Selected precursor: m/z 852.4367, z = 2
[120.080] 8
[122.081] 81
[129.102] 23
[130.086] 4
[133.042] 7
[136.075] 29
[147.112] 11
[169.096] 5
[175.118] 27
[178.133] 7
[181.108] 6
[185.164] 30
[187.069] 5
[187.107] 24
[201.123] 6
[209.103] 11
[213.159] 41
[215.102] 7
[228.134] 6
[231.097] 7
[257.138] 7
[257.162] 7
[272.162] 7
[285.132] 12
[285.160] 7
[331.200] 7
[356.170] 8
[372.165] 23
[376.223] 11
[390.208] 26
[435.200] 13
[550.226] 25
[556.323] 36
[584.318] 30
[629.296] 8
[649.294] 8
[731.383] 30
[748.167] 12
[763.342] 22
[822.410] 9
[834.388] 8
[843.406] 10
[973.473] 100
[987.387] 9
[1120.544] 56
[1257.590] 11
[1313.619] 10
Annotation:
y1+ 147.112
y4+ 550.226
y5+ 649.294
y6+ 763.342
y8+ 973.473
y9+ 1120.544
y10+ 1257.590
y10++ 629.296
b2+ 213.159
b3+ 376.223
b5+ 584.318
b6+ 731.383
y1-H2O+ 129.102
y1-NH3+ 130.086
a2+ 185.164
a5+ 556.323
internal AH-CO 181.108
internal AH 209.103
internal IN 228.134
internal HF-CO 257.138
internal HF 285.132
internal AHF 356.170
internal YAH 372.165
immonium F 120.080
immonium C(cam) 133.042
immonium Y 136.075
Ranking:
1. LVYAHFPINVNC(+57.02)EK (0.90)
Modifications: carbamidomethylation on C12
Chemical formula: C78H118N20O21S
Theoretical neutral mass: 1702.8501 Da
Precursor mass error: +5.1 ppm
Intensity explained: 65%

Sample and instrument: Conditions of this sample: organism: marine phytoplankton community (marine metagenome); material: seawater particulate biomass on GFF filter; setting: coastal Antarctic surface ocean, shipboard incubation; treatment: iron. Proteins were proteolysed with trypsin. Instrument of acquisition: Orbitrap Fusion.